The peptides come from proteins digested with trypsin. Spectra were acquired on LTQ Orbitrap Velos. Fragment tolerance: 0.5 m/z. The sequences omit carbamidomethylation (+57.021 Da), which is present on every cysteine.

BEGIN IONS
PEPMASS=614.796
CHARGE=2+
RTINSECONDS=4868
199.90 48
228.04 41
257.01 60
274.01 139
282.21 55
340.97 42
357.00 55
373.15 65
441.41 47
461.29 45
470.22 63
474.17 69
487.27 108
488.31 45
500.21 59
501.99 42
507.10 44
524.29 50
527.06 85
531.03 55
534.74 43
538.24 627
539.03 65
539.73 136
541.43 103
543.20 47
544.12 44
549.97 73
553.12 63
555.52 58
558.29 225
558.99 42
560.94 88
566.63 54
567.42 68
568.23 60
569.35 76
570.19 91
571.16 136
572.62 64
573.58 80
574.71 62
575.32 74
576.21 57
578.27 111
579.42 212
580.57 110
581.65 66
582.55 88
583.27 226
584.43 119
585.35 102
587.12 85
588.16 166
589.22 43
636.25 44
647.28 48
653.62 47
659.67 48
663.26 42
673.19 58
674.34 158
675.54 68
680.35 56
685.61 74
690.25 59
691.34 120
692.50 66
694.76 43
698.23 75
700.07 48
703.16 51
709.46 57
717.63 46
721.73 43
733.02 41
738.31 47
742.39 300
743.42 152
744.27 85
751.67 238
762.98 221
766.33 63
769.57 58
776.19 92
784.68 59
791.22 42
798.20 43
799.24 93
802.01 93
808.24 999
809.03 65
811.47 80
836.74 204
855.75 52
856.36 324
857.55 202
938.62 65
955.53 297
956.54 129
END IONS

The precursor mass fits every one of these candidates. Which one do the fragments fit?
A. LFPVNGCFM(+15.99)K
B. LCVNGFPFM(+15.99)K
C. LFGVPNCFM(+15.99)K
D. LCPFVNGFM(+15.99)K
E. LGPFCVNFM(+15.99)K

Answer: B

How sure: high
Matched peaks: 274.01 b2; 373.15 b3; 470.22 b4-NH3; 487.27 b4; 488.31 b4 13C; 538.24 y4; 558.29 y9²⁺; 674.34 b6-NH3; 675.54 b6-NH3 13C; 691.34 b6; 692.50 b6 13C; 742.39 y6; 743.42 y6 13C; 856.36 y7; 857.55 y7 13C; 955.53 y8; 956.54 y8 13C